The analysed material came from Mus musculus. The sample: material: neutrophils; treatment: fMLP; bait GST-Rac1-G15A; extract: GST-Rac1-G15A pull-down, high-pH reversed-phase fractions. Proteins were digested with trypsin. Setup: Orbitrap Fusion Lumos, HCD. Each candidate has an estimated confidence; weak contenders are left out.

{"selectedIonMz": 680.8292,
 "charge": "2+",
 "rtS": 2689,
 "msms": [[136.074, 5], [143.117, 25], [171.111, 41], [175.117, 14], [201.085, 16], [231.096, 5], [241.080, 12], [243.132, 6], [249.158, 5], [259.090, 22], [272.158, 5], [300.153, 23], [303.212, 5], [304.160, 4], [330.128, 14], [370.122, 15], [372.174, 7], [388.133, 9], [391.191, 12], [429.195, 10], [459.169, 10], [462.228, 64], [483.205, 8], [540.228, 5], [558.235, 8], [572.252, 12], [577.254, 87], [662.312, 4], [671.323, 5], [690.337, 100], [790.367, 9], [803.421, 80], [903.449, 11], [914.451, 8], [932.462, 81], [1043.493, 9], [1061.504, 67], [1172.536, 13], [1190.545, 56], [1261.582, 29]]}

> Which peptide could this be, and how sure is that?
  VAEQ[Deamidated]ELLDASER: 99%

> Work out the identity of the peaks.
143.117 a2+
171.111 b2+
175.117 y1+
201.085 internal AE
231.096 internal EQ[Deamidated]-CO
241.080 internal EQ[Deamidated]-H2O
243.132 internal EL
259.090 internal EQ[Deamidated]
272.158 a3+
300.153 b3+
304.160 y2+
330.128 internal AEQ[Deamidated]
370.122 internal EQ[Deamidated]E-H2O
372.174 internal Q[Deamidated]EL
388.133 internal EQ[Deamidated]E
391.191 y3+
429.195 b4+
459.169 internal AEQ[Deamidated]E
462.228 y4+
540.228 b5-H2O+
558.235 b5+
577.254 y5+
671.323 b6+
690.337 y6+
803.421 y7+
914.451 y8-H2O+
932.462 y8+
1043.493 y9-H2O+
1061.504 y9+
1172.536 y10-H2O+
1190.545 y10+
1261.582 y11+

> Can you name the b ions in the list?
b2, b3, b4, b5 and b6.

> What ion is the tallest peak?
You are looking at y6+ at m/z 690.337, which corresponds to the last 6 residues (LDASER), charge 1+.

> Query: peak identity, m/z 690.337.
You are looking at y6+ at m/z 690.337, which corresponds to the last 6 residues (LDASER), charge 1+.